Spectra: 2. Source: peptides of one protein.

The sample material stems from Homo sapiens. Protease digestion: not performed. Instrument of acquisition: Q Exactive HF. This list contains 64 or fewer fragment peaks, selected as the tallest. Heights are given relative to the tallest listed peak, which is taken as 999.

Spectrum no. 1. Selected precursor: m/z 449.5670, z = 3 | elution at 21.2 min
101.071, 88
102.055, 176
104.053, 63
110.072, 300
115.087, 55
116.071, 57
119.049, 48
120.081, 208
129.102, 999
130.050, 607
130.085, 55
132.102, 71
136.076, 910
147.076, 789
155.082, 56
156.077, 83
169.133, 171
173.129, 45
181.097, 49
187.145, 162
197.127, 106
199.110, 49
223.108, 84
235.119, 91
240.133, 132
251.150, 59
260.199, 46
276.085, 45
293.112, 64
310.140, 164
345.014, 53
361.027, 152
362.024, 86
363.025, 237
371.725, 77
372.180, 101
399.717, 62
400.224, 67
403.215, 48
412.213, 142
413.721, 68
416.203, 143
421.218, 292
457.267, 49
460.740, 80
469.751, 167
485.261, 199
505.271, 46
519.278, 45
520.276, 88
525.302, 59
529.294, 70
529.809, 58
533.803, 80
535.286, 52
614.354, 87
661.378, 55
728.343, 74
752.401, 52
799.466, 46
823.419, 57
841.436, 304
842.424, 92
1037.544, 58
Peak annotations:
101.071,Imm-Q
110.072,Imm-H
130.050,y1-NH3
136.076,Imm-Y
147.076,y1
169.133,int PV-CO
181.097,int PT-H2O
197.127,int PV
199.110,int PT
235.119,b2
251.150,int HI
293.112,y2-NH3
310.140,y2
372.180,b3
412.213,b8-H2O++
421.218,b8++
457.267,a4
460.740,b9-H2O++
485.261,b4
519.278,b10++
823.419,b8-H2O
841.436,b8
1037.544,b10
Ranking:
* PHHIPTSAPVYQ, confident, 99%

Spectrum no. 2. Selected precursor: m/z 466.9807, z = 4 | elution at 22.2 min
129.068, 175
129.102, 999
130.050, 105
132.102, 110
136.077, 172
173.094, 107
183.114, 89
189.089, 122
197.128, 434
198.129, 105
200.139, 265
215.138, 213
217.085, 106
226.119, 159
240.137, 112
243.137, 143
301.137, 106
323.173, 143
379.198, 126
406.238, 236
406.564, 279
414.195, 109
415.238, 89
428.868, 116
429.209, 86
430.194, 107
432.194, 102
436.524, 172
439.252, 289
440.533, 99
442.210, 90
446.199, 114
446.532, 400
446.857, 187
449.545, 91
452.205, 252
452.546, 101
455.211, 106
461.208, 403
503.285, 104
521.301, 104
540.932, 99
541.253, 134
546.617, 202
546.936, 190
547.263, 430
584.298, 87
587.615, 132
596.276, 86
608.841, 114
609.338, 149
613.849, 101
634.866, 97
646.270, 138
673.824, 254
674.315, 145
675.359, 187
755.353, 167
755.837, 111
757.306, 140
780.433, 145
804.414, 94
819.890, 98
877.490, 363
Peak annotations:
136.077,Imm-Y
173.094,y2
200.139,a2
449.545,y11+++
547.263,y5
584.298,y14+++
596.276,y10-H2O++
673.824,y11++
675.359,y6
755.353,y12++
804.414,y7
Ranking:
* NIKYHEEFEKSRMGP, confident, 99%

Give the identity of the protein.
LIM and SH3 domain protein 1 (LASP1, Q14847).

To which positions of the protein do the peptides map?
NIKYHEEFEKSRMGP (119-133), PHHIPTSAPVYQ (161-172).

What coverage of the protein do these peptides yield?
The protein has 261 residues and they cover 27 of them (10%).